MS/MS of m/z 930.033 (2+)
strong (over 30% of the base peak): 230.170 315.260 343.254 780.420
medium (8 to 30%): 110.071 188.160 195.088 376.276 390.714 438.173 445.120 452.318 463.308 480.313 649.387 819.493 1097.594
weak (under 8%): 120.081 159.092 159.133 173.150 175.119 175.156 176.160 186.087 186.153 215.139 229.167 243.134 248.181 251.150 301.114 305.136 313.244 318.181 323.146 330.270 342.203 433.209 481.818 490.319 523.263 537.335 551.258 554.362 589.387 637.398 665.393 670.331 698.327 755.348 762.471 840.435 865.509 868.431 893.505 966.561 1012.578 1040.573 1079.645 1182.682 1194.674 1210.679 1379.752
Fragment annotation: 376.276: y1+ +K[TMT6plex]; 463.308: y2+ +S; 649.387: y3+ +W; 762.471: y4+ +I; 819.493: y5+ +G; 966.561: y6+ +F; 1079.645: y7+ +L; 1194.674: y8+ +D; 1379.752: y10+ +GQ; 343.254: b1+ +[TMT6plex]-L; 480.313: b2+ +H; 537.335: b3+ +G; 665.393: b4+ +Q; 780.420: b5+ +D; 893.505: b6+ +L; 1040.573: b7+ +F; 1097.594: b8+ +G; 1210.679: b9+ +I; 315.260: a1+; 452.318: a2+; 637.398: a4+; 865.509: a6+; 1012.578: a7+; 1182.682: a9+; 186.087: internal GQ; 195.088: internal HG; 301.114: internal GQD; 318.181: internal LFG; 323.146: internal HGQ; 433.209: internal DLFG; 438.173: internal HGQD; 110.071: imm. H; 120.081: imm. F; 159.092: imm. W; 230.170: intact tag
Rank 1: [TMT6plex]-LHGQDLFGIWSK[TMT6plex]
Conf.: 99%
Calculated mass: 1858.0507 Da
Bonds covered: 11 of 11
Organism: Homo sapiens
Measured neutral mass: 1858.051 Da
Peptide ends: one end was not made by the enzyme
Order not fixed by the main ion series: none

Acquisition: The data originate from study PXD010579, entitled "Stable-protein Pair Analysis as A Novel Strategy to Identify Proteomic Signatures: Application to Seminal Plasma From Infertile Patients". The biological source of the sample is Homo sapiens. Cell-free seminal plasma; reduction with TCEP, alkylation with IAA, acetone precipitation, trypsin digestion; TMT 10-plex labelling, C18 clean-up; nano-LC C18 320 min gradient on LTQ-Orbitrap Velos, positive mode, top-50 HCD MS2. Digestion protease: trypsin. How were the spectra acquired? On LTQ Orbitrap Velos, using HCD.